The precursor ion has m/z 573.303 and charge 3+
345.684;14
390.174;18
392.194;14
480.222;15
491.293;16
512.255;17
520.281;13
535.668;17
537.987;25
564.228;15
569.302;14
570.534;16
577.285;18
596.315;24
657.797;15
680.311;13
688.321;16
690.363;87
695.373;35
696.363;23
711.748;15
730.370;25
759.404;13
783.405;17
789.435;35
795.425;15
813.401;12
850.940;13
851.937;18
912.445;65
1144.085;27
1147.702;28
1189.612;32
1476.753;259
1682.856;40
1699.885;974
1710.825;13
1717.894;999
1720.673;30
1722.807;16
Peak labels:
690.363: y5
345.684: y5 2+
789.435: y6 +V
1189.612: y9 +RDE
695.373: y11 2+ +SL
1476.753: y12 +S
795.425: y13 2+ +I
730.370: y12-NH3 2+
783.405: b7-NH3
912.445: b8-NH3
1717.894: parent
Rank 1: QISSLRDEVEAK(hib)EK, very low, 35%

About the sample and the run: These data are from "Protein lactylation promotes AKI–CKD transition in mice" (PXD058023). The material is from Mus musculus. The sample: material: kidney. The proteins were cleaved with trypsin. The instrument used was timsTOF Pro. Charge deconvolution was applied to those fragments whose charge was readable.